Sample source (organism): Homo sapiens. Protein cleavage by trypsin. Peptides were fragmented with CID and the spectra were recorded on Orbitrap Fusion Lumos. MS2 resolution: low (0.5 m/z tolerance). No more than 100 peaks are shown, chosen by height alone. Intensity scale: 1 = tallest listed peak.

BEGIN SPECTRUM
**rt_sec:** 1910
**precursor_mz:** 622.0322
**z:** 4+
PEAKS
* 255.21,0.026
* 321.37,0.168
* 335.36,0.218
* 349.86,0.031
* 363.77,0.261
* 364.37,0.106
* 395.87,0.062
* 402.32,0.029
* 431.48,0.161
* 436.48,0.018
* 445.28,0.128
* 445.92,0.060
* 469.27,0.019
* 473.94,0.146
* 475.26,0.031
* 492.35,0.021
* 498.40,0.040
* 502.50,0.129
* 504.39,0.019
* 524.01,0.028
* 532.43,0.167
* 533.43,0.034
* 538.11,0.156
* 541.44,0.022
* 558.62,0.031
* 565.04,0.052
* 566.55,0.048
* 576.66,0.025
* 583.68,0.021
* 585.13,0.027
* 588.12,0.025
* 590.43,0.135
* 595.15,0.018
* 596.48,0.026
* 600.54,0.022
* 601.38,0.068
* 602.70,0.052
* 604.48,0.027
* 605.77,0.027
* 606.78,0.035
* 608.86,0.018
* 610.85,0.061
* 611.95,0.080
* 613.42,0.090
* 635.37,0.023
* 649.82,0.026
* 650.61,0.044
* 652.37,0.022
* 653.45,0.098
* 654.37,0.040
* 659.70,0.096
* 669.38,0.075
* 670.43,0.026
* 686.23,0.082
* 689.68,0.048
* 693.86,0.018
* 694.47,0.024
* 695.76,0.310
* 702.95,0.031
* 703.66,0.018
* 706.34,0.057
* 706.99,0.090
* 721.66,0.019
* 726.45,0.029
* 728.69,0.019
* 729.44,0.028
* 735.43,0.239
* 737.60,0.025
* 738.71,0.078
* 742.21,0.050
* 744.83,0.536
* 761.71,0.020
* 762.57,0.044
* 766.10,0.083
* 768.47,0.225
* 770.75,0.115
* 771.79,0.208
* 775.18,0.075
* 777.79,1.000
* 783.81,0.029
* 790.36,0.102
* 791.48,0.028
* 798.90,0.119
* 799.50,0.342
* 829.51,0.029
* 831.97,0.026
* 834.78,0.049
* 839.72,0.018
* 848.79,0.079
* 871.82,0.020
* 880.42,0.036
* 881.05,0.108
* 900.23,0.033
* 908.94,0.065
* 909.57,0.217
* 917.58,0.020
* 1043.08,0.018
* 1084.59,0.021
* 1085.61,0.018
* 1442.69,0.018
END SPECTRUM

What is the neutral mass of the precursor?
A neutral mass of 2484.100 Da follows from (m/z − 1.00728) × 4.

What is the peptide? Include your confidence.
(tmt)-GMGGHGYGGAGDASSGFHGGHFVH
Conf.: very high

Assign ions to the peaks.
| m/z | ion |
|---|---|
| 255.21 | y2 |
| 402.32 | y3 |
| 596.48 | y5 |
| 653.45 | y6 |
| 790.36 | y7 |
| 706.34 | y14^2 |
| 742.21 | y15^2 |
| 770.75 | y16^2 |
| 798.90 | y17^2 |
| 880.42 | y18^2 |
| 475.26 | b3 |
| 532.43 | b4 |
| 669.38 | b5 |
| 335.36 | b5^2 |
| 726.45 | b6 |
| 363.77 | b6^2 |
| 445.28 | b7^2 |
| 473.94 | b8^2 |
| 502.50 | b9^2 |
| 538.11 | b10^2 |
| 659.70 | b13^2 |
| 702.95 | b14^2 |
| 775.18 | b16^2 |
| 695.76 | b21^3 |
| 744.83 | b22^3 |
| 777.79 | b23^3 |
| 635.37 | y6-H2O |
| 766.10 | b16-H2O^2 |
| 533.43 | b4+i |
| 654.37 | y6+i |
| 670.43 | b5+i |
| 791.48 | y7+i |

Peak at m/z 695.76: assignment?
Assignment for m/z 695.76: b21^3, i.e. the first 21 residues (GMGGHGYGGAGDASSGFHGGH), charge 3+.

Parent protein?
Heterogeneous nuclear ribonucleoprotein H3 (HNRNPH3, P31942), residues 175 to 198.

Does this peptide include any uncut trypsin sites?
The peptide contains none.